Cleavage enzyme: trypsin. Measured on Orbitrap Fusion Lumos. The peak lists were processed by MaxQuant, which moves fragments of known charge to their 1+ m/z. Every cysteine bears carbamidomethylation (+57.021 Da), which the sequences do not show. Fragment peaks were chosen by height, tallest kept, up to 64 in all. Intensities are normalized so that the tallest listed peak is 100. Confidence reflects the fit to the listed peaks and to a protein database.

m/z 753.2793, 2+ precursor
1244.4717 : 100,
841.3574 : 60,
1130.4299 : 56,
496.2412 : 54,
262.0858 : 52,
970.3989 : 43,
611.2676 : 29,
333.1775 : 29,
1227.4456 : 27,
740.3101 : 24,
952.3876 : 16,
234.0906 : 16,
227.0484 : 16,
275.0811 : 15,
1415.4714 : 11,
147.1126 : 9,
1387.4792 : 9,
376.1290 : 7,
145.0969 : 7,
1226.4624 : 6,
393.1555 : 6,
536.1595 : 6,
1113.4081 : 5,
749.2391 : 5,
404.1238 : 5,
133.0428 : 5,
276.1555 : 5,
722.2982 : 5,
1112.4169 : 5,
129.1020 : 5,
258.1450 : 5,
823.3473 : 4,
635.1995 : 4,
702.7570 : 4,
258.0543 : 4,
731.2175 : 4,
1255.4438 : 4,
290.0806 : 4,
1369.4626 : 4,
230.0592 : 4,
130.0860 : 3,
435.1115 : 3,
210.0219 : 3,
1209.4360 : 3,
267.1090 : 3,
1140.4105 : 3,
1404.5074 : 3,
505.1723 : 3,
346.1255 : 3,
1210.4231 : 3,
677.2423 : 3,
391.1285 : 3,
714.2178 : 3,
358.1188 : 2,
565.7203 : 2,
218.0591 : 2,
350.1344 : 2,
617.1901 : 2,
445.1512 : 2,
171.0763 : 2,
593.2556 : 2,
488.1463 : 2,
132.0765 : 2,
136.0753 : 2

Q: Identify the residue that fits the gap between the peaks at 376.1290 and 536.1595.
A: The gap amounts to 160.0305; the matching residue is cysteine (C) with carbamidomethylation at residue mass 160.0306.

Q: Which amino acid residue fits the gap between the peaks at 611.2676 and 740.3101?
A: They sit 129.0425 apart, and that matches glutamate (E) (residue mass 129.0426).

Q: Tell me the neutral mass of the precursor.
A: 1504.544 Da, which is the difference m/z − 1.00728 multiplied by 2.

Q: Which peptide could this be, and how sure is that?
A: TCNCETEDYGEK - very high, 99%

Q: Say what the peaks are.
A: 129.1020: y1-H2O; 130.0860: y1-NH3; 133.0428: immonium C(cam); 136.0753: immonium Y; 147.1126: y1; 234.0906: a2; 258.1450: y2-H2O; 262.0858: b2; 275.0811: internal CN; 276.1555: y2; 290.0806: internal CE; 333.1775: y3; 346.1255: internal TED; 350.1344: internal YGE; 358.1188: b3-H2O; 376.1290: b3; 391.1285: internal CET; 404.1238: internal NCE; 435.1115: internal CNC; 496.2412: y4; 505.1723: internal NCET; 536.1595: b4; 565.7203: y9++; 593.2556: y5-H2O; 611.2676: y5; 702.7570: y11++; 722.2982: y6-H2O; 740.3101: y6; 823.3473: y7-H2O; 841.3574: y7; 952.3876: y8-H2O; 970.3989: y8; 1112.4169: y9-H2O; 1113.4081: y9-NH3; 1130.4299: y9; 1226.4624: y10-H2O; 1227.4456: y10-NH3; 1244.4717: y10; 1387.4792: y11-NH3; 1404.5074: y11